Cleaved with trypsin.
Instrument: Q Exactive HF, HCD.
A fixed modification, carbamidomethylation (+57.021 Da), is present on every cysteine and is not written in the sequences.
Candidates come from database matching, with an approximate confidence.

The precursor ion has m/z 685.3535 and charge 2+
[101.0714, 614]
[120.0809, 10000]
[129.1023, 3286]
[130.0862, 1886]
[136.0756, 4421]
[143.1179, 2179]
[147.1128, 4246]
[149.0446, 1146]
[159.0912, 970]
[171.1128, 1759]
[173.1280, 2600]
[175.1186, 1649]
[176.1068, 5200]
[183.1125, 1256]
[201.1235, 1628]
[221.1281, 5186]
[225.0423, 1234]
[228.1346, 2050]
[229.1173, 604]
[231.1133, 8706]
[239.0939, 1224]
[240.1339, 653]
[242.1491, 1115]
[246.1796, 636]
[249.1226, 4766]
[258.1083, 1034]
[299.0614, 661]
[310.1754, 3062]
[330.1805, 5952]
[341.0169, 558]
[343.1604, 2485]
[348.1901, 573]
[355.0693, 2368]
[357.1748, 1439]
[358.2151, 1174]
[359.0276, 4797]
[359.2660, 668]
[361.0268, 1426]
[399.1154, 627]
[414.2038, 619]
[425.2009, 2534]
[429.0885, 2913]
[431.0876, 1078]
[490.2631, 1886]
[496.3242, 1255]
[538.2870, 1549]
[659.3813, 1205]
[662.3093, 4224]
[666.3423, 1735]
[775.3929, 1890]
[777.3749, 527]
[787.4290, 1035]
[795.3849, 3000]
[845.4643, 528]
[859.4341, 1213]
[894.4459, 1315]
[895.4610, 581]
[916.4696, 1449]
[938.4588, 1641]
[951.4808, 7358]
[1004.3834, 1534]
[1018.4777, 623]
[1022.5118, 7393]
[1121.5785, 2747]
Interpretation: FTVAGVEQIDYK
Confidence in the match: firm, 99%
Alternative assignments: none in contention
Modified residues: none
Monoisotopic mass: 1368.6925 Da
Precursor mass error: -0.1 ppm
Share of listed intensity explained: 65%
Observed mass: 1368.692 Da
Order taken from the database: F1-T2
Annotated peaks:
[101.0714, 614] "immonium Q"
[120.0809, 10000] "immonium F"
[129.1023, 3286] "y1-H2O"
[130.0862, 1886] "y1-NH3"
[136.0756, 4421] "immonium Y"
[143.1179, 2179] "int. VA-CO"
[147.1128, 4246] "y1"
[149.0446, 1146] "n/a"
[159.0912, 970] "n/a"
[171.1128, 1759] "int. VA"
[173.1280, 2600] "int. TV-CO"
[175.1186, 1649] "n/a"
[176.1068, 5200] "n/a"
[183.1125, 1256] "int. TV-H2O"
[201.1235, 1628] "int. TV"
[221.1281, 5186] "a2"
[225.0423, 1234] "n/a"
[228.1346, 2050] "int. VAG"
[229.1173, 604] "int. VE"
[231.1133, 8706] "b2-H2O"
[239.0939, 1224] "n/a"
[240.1339, 653] "n/a"
[242.1491, 1115] "int. QI"
[246.1796, 636] "n/a"
[249.1226, 4766] "b2"
[258.1083, 1034] "int. EQ"
[299.0614, 661] "n/a"
[310.1754, 3062] "y2"
[330.1805, 5952] "b3-H2O"
[341.0169, 558] "n/a"
[343.1604, 2485] "n/a"
[348.1901, 573] "b3"
[355.0693, 2368] "n/a"
[357.1748, 1439] "int. VEQ"
[358.2151, 1174] "n/a"
[359.0276, 4797] "n/a"
[359.2660, 668] "n/a"
[361.0268, 1426] "n/a"
[399.1154, 627] "n/a"
[414.2038, 619] "n/a"
[425.2009, 2534] "y3"
[429.0885, 2913] "n/a"
[431.0876, 1078] "n/a"
[490.2631, 1886] "n/a"
[496.3242, 1255] "n/a"
[538.2870, 1549] "y4"
[659.3813, 1205] "n/a"
[662.3093, 4224] "n/a"
[666.3423, 1735] "y5"
[775.3929, 1890] "n/a"
[777.3749, 527] "y6-H2O"
[787.4290, 1035] "n/a"
[795.3849, 3000] "y6"
[845.4643, 528] "n/a"
[859.4341, 1213] "n/a"
[894.4459, 1315] "y7"
[895.4610, 581] "n/a"
[916.4696, 1449] "n/a"
[938.4588, 1641] "n/a"
[951.4808, 7358] "y8"
[1004.3834, 1534] "n/a"
[1018.4777, 623] "n/a"
[1022.5118, 7393] "y9"
[1121.5785, 2747] "y10"